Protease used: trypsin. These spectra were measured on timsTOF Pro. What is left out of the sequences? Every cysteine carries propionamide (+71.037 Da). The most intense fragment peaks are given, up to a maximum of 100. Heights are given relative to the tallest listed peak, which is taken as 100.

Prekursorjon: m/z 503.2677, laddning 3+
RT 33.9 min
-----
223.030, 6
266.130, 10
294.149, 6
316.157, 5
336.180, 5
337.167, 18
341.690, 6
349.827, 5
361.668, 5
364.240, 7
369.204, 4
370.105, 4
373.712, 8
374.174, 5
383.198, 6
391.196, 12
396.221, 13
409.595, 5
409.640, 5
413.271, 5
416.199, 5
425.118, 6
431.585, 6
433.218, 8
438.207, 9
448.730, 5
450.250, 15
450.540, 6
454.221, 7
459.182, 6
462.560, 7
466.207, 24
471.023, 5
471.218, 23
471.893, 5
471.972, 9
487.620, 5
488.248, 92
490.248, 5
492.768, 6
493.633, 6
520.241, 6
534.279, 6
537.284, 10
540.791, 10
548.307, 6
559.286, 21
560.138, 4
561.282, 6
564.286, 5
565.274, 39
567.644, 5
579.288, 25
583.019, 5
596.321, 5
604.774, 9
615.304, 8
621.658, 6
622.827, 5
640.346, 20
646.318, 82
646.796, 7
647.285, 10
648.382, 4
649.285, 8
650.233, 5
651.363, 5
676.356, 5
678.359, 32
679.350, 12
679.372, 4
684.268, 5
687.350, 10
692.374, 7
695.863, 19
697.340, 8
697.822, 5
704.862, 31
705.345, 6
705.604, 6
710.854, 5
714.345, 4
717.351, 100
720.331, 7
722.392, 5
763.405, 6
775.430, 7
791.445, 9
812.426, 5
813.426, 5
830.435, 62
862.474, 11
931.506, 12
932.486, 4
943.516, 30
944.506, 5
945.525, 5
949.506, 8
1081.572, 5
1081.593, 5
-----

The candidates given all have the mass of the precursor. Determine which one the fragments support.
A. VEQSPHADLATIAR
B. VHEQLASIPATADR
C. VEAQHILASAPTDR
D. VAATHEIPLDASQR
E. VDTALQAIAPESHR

C, sequence VEAQHILASAPTDR. Compare the matched b and y ions: 2 for A, 4 for B, 16 for C, 3 for D and 1 for E.

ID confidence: 0.99
Marked peaks: 374.174 y3-NH3; 391.196 y3; 396.221 b7²⁺; 466.207 int. EAQH; 471.218 y4-NH3; 488.248 y4; 540.791 y10²⁺; 559.286 y5; 565.274 b5; 640.346 y12²⁺; 646.318 y6; 678.359 b6; 695.863 y13-H2O²⁺; 704.862 y13²⁺; 717.351 y7; 791.445 b7; 812.426 y8-H2O; 813.426 y8-NH3; 830.435 y8; 862.474 b8; 931.506 b9-H2O; 932.486 b9-NH3; 943.516 y9; 949.506 b9